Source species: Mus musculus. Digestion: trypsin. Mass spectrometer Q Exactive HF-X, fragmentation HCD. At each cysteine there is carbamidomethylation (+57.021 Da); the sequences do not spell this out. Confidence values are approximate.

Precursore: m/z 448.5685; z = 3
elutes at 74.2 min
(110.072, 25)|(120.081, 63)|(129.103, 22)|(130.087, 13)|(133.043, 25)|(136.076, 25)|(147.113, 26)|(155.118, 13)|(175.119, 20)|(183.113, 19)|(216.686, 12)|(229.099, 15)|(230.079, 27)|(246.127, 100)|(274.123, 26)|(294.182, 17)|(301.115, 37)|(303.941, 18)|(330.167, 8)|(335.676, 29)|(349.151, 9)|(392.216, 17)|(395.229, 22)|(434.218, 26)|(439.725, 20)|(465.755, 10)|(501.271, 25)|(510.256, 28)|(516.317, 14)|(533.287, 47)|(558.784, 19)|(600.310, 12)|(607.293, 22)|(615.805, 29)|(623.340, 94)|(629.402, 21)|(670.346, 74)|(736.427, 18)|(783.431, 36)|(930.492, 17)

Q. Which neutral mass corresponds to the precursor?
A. Mass (neutral) 1342.684 Da, computed as (m/z − 1.00728) × 3.

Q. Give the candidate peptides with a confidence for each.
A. {"INDAFLHVMQR": "99%"}

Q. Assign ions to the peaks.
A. {"110.072": "immonium H", "120.081": "immonium F", "175.119": "y1", "230.079": "int(ND)", "301.115": "int(NDA)", "335.676": "y5++", "392.216": "y6++", "434.218": "y3", "465.755": "y7++", "501.271": "y8++", "533.287": "y4", "558.784": "y9++", "607.293": "y10-NH3++", "615.805": "y10++", "670.346": "y5", "783.431": "y6", "930.492": "y7"}

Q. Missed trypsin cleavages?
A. No missed cleavages.

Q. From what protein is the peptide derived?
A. Quinone oxidoreductase-like protein 2 (Cryzl2, Q3UNZ8), residues 329 to 339.